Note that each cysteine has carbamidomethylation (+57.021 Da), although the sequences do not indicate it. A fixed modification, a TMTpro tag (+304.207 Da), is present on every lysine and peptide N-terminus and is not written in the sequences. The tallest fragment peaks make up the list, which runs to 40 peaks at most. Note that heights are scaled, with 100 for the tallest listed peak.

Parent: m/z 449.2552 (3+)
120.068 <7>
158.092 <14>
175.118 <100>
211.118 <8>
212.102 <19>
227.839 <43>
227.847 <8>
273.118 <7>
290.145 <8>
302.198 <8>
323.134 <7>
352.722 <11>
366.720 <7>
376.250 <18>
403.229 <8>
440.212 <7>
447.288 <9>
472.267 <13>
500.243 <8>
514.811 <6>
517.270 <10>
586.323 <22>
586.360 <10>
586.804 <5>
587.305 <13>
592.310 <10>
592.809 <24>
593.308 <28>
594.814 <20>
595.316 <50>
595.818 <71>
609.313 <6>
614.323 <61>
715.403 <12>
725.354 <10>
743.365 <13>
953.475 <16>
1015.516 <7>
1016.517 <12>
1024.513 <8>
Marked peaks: 158.092 is y1-NH3; 175.118 is y1; 212.102 is internal PN; 273.118 is y2-NH3; 290.145 is y2; 302.198 is b3++; 366.720 is b4++; 376.250 is b1; 403.229 is y3; 440.212 is internal PNID; 447.288 is b2; 472.267 is b6++; 500.243 is y4-NH3; 517.270 is y4; 586.323 is b8++; 586.360 is b3-NH3; 614.323 is y5; 715.403 is b4-NH3; 725.354 is y6-H2O; 743.365 is y6; 953.475 is y8-NH3
Putative peptide: AAREPNIDR
Confidence: 99%
Mods: only the fixed ones | Chemical formula: C50[13C]7H97N17[15N]2O18 | Share of listed intensity explained: 52% | Bonds covered: 8 of 8 | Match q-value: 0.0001 | Source protein: Eukaryotic translation initiation factor 4B (EIF4B, P23588) | Location: 79-87 | Protein's organism: Homo sapiens | Observed mass: 1344.744 Da | Residues the ladder does not order: none

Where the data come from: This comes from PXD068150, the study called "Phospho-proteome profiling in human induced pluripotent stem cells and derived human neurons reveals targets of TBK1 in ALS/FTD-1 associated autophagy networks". Species of origin: Homo sapiens. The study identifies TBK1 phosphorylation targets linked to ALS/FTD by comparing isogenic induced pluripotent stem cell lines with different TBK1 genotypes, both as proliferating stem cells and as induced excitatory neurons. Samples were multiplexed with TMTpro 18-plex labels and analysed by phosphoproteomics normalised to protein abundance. Sample conditions: method: TMTpro 18-plex, Orbitrap HCD MS2. The proteins were cleaved with trypsin. Dissociation method: HCD.